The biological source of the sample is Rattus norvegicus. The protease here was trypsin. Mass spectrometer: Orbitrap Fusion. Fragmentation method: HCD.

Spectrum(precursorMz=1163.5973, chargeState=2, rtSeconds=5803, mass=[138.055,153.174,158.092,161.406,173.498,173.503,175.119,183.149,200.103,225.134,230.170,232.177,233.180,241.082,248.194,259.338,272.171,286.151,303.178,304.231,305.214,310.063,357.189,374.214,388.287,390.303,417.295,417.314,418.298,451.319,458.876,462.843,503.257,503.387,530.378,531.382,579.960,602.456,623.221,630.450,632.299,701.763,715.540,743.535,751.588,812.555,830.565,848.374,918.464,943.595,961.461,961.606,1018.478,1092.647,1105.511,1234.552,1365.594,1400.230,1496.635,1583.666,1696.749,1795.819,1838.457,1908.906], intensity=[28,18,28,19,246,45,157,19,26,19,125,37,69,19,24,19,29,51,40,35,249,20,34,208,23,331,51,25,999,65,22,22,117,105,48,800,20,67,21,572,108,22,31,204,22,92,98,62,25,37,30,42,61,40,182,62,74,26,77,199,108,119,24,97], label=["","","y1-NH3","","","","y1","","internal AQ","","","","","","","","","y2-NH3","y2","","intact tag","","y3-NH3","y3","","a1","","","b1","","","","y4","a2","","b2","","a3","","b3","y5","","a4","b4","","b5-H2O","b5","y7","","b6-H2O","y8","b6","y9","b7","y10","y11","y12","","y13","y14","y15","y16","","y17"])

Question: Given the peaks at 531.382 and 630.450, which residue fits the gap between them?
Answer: The match is valine (V): gap 99.068, residue mass 99.068.

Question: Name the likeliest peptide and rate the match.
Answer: [+304.2071]-LIVISMMESGLSEEEAQR
Confidence: 99%
Other contenders: none

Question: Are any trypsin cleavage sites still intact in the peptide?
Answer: No.

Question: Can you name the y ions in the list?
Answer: y1, y2, y3, y4, y5, y7, y8, y9, y10, y11, y12, y13, y14, y15, y16 and y17.

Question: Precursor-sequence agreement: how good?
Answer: Error in ppm: -3.4 (calculated m/z 1163.6013).